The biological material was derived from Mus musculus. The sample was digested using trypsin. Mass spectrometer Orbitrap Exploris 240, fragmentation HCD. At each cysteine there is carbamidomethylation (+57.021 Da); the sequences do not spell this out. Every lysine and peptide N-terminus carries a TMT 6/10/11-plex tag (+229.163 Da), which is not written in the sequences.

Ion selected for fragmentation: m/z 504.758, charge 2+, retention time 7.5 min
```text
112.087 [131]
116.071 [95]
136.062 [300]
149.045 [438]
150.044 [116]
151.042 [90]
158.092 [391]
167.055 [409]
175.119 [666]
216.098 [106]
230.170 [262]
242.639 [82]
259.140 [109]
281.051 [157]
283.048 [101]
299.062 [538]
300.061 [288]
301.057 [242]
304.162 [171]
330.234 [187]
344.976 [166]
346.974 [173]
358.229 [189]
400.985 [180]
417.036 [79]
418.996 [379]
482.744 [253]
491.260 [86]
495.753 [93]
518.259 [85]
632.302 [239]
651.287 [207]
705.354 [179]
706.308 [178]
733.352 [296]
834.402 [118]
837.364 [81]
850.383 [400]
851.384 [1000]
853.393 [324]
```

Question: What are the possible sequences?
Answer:
* QCGGTTR	0.98

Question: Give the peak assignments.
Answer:
175.119 y1
491.260 y5
651.287 y6
358.229 b1
518.259 b2
632.302 b4
733.352 b5
834.402 b6
158.092 y1-NH3
259.140 y2-NH3
330.234 a1
705.354 a5
495.753 p-H2O++
216.098 int. GGT
112.087 Imm-R-NH3
230.170 cleaved tag